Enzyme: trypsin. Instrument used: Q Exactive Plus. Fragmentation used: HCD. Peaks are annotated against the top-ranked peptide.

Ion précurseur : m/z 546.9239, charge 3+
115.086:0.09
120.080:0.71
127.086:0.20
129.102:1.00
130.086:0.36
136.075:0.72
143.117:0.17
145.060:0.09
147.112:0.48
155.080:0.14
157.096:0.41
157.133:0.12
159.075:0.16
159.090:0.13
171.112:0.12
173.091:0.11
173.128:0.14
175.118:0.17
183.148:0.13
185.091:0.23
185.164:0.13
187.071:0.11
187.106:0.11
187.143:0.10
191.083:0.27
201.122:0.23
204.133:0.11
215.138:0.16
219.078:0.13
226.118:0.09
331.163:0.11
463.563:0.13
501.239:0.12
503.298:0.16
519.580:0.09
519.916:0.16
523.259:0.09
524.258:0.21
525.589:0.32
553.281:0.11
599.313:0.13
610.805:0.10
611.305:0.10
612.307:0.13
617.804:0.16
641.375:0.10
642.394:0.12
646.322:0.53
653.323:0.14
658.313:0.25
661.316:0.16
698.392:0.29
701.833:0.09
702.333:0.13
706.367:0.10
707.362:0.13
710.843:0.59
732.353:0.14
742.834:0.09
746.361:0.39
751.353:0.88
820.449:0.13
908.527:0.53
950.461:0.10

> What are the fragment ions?
136.075 Y immonium, 120.080 F immonium, 710.843 y11^2+, 646.322 y10^2+, 746.361 y12^2+, 525.589 precursor-CH4SO^3+, 191.083 a2, 524.258 y3, 661.316 y4, 155.080 b2-CH4SO, 732.353 y5, 219.078 b2, 702.333 y11-NH3^2+, 159.090 W immonium, 331.163 y4^2+, 950.461 y7, 611.305 y9^2+ isotope, 610.805 y9^2+, 701.833 y11-H2O^2+

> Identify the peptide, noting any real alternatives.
{"M[+15.9949]AEANRAFAHYRW": "99%"}

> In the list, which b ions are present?
b2.

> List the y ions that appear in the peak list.
y3, y4, y5, y7, y9, y10, y11 and y12.

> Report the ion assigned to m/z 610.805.
Peak m/z 610.805 -> y9^2+: the last 9 residues (NRAFAHYRW), charge 2+.